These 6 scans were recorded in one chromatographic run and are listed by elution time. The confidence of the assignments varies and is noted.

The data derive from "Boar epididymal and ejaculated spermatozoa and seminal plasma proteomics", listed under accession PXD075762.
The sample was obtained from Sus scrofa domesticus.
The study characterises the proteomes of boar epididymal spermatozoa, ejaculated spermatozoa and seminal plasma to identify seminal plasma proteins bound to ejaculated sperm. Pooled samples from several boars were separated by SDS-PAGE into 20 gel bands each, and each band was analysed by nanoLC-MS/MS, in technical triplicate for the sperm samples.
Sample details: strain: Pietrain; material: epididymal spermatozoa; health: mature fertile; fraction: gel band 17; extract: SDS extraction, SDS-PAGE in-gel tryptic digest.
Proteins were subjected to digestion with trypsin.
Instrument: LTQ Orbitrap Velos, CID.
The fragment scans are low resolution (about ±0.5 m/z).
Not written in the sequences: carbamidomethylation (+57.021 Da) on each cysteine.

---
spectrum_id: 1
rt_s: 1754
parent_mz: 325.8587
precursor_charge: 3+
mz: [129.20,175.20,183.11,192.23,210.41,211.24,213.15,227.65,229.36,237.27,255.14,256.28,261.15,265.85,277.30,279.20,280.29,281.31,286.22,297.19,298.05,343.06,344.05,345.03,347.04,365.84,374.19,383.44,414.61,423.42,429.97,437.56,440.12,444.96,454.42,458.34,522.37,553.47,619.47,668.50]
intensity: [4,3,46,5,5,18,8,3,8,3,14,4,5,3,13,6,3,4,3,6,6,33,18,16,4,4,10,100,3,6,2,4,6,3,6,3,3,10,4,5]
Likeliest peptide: PLPDVAHVK - 0.99
Fragment annotation: 383.44 is y3 or y7(2+), 211.24 is b2, 277.30 is y5(2+), 553.47 is y5, 454.42 is y4, 423.42 is b4, 192.23 is y3(2+), 668.50 is y6, 365.84 is b7(2+), 129.20 is y1-H2O, 522.37 is b5

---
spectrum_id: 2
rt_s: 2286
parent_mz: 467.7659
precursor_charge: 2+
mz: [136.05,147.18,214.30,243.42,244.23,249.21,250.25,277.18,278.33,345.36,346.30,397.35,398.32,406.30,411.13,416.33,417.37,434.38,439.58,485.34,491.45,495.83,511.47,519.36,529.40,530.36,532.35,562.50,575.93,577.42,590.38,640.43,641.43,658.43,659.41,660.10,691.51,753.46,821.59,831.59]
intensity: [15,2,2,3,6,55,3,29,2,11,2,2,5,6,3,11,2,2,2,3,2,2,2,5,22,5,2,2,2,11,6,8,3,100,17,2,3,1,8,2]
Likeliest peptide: IM(diox)ELVLGK - 0.90
Fragment annotation: 658.43 is y6, 249.21 is a2, 277.18 is b2, 529.40 is y5, 659.41 is y6 13C, 416.33 is y4, 640.43 is y6-H2O, 821.59 is y7, 590.38 is a5, 406.30 is b3, 519.36 is b4, 398.32 is y4-H2O, 530.36 is y5 13C, 417.37 is y4 13C, 147.18 is y1

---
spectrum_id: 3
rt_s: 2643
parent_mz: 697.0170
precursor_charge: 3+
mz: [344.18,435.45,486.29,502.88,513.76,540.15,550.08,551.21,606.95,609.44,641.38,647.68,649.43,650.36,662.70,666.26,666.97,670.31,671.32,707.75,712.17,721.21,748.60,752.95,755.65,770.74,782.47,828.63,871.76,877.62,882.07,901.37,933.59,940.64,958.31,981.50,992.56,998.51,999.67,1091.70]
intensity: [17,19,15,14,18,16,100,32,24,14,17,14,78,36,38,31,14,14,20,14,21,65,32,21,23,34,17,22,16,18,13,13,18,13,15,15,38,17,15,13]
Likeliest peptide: RLQQTQN(deam)QVDEVVDIM(ox)R - 0.30 or RLQQTQNQ(deam)VDEVVDIM(ox)R - 0.30 or RLQQTQ(deam)NQVDEVVDIM(ox)R - 0.20 or RLQQ(deam)TQNQVDEVVDIM(ox)R - 0.05
Fragment annotation for the leading candidate: 649.43 is y5, 721.21 is b12(2+), 992.56 is y8, 662.70 is b11-H2O(2+), 650.36 is y5 13C, 770.74 is b13(2+), 748.60 is y6, 606.95 is b10(2+), 755.65 is b6, 712.17 is b12-H2O(2+), 671.32 is b11(2+), 435.45 is y3, 877.62 is y7, 998.51 is b8, 782.47 is y13(2+), 958.31 is b16(2+) or y16-H2O(2+), 609.44 is b5-H2O, 1091.70 is y9

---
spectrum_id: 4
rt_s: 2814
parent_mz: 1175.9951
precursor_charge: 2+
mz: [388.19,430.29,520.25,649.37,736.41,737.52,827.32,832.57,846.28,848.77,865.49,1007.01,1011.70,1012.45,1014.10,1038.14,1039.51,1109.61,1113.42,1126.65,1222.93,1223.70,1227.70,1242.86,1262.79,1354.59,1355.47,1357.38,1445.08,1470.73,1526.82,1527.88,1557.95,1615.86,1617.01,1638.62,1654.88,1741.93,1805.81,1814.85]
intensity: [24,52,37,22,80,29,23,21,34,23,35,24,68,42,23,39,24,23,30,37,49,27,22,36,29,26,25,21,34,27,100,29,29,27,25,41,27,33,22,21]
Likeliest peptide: FIYGGCQGNNNNFQ(deam)SENVCK - 0.60 or FIYGGCQGNNNN(deam)FQSENVCK - 0.25 or something unlisted - 0.15
Fragment annotation for the leading candidate: 736.41 is y6, 1126.65 is y9, 520.25 is y4, 865.49 is y7, 737.52 is y6 13C, 1615.86 is b14, 1354.59 is y11, 1355.47 is y11 13C, 1617.01 is b14 13C, 388.19 is y3-H2O, 1109.61 is y9-NH3, 827.32 is y14(2+), 649.37 is y5, 1814.85 is b16-NH3

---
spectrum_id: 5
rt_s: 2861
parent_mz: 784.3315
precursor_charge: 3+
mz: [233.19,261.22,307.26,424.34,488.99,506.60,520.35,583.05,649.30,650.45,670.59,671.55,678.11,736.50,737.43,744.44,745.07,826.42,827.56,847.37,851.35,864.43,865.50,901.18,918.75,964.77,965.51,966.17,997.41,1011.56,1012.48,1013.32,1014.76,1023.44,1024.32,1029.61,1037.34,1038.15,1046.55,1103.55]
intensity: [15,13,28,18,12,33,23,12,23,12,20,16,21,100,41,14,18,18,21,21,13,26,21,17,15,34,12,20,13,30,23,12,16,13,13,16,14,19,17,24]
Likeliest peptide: FIYGGCQGNN(deam)NNFQSENVCK - 0.30 or FIYGGCQGNNN(deam)NFQSENVCK - 0.20 or FIYGGCQGNNNN(deam)FQSENVCK - 0.15 or FIYGGCQGNNNNFQSEN(deam)VCK - 0.10 or something unlisted - 0.25
Fragment annotation for the leading candidate: 736.50 is y6, 737.43 is y6 13C, 964.77 is y17(2+), 506.60 is y8(2+), 1011.56 is y8, 307.26 is y2, 864.43 is y7, 1012.48 is y8 13C, 649.30 is y5, 520.35 is y4, 827.56 is y14(2+), 678.11 is y11(2+), 826.42 is b7, 424.34 is b3, 233.19 is a2, 744.44 is b13(2+), 261.22 is b2, 997.41 is b9, 650.45 is y5 13C

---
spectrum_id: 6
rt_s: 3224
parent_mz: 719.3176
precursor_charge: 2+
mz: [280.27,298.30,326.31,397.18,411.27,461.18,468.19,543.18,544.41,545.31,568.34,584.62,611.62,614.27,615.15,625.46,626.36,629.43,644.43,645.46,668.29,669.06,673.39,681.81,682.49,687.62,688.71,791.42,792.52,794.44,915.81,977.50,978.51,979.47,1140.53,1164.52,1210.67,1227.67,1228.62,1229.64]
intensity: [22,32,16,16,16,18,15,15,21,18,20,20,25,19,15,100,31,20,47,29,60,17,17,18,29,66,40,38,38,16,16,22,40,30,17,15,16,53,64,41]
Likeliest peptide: PLSYWM(ox)TGCHLG - 0.98
Fragment annotation: 625.46 is b10(2+), 1227.67 is y10, 644.43 is y6, 791.42 is y7, 298.30 is b3, 977.50 is y8, 280.27 is b3-H2O, 629.43 is b5-H2O, 614.27 is y10(2+), 1140.53 is y9, 326.31 is y3, 794.44 is b6, 543.18 is y5